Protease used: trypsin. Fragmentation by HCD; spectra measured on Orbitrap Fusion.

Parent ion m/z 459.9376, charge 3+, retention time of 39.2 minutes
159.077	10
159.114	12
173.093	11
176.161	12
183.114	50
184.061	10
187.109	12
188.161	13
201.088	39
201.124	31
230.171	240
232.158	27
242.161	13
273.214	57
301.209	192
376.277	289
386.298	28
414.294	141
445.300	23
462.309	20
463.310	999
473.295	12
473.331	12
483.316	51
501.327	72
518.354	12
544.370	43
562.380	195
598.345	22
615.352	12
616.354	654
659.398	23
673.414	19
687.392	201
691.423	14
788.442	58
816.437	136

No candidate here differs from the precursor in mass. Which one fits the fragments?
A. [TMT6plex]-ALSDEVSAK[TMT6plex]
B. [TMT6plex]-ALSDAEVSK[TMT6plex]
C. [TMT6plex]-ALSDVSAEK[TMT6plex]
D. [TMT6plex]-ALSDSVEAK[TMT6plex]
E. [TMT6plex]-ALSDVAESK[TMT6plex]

Chosen: B ([TMT6plex]-ALSDAEVSK[TMT6plex]). Compare the matched b and y ions: 5 for A, 11 for B, 5 for C, 5 for D and 7 for E.

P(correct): 99%
Fragment ions:
| m/z | ion |
|---|---|
| 159.114 | int VS-CO |
| 173.093 | int AE-CO |
| 183.114 | int LS-H2O |
| 187.109 | int VS |
| 201.088 | int AE |
| 201.124 | int LS |
| 230.171 | whole tag |
| 232.158 | y2++ |
| 273.214 | a1+ |
| 301.209 | b1+ |
| 376.277 | y1+ |
| 386.298 | a2+ |
| 414.294 | b2+ |
| 445.300 | y2-H2O+ |
| 463.310 | y2+ |
| 473.331 | a3+ |
| 483.316 | b3-H2O+ |
| 501.327 | b3+ |
| 544.370 | y3-H2O+ |
| 562.380 | y3+ |
| 598.345 | b4-H2O+ |
| 616.354 | b4+ |
| 659.398 | a5+ |
| 673.414 | y4-H2O+ |
| 687.392 | b5+ |
| 691.423 | y4+ |
| 788.442 | a6+ |
| 816.437 | b6+ |